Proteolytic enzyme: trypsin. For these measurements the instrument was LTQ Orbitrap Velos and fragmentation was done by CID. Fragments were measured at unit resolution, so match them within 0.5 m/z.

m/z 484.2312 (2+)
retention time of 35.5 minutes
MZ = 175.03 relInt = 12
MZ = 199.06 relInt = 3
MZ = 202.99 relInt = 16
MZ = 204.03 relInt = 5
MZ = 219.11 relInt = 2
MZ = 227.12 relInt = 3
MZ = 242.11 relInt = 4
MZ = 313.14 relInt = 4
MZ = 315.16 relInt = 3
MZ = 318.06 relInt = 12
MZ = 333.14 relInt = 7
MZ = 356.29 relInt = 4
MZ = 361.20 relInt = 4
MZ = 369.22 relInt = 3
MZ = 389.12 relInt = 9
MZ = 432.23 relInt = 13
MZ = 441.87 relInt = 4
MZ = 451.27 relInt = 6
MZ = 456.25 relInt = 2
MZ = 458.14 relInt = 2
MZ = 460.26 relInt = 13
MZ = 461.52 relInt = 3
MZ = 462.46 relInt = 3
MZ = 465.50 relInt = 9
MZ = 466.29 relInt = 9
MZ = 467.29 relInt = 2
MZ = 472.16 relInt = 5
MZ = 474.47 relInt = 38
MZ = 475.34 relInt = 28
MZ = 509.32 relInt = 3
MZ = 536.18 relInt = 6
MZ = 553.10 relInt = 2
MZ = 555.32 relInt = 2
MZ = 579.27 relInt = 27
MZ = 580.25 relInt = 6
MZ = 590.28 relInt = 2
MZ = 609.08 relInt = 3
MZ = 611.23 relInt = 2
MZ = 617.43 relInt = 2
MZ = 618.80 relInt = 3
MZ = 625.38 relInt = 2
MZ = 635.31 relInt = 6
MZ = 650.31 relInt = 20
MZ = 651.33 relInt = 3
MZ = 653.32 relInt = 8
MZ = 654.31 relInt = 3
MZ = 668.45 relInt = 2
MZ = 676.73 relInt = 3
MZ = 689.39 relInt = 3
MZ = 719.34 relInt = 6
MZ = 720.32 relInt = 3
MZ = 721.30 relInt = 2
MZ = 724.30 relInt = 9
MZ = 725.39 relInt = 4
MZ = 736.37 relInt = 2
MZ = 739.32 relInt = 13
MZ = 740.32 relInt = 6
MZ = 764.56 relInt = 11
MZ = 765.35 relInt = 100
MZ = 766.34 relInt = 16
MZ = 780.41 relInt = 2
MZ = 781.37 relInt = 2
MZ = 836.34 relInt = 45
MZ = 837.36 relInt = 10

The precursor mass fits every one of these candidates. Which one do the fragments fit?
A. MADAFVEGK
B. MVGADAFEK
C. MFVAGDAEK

Answer: A
Counting the matched b and y ions gives 13 for A, 4 for B and 4 for C.

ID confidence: very strong
Annotation: 175.03 = a2; 202.99 = b2; 315.16 = y3-H2O; 318.06 = b3; 333.14 = y3; 389.12 = b4; 432.23 = y4; 536.18 = b5; 579.27 = y5; 580.25 = y5 isotope; 635.31 = b6; 650.31 = y6; 651.33 = y6 isotope; 765.35 = y7; 766.34 = y7 isotope; 836.34 = y8; 837.36 = y8 isotope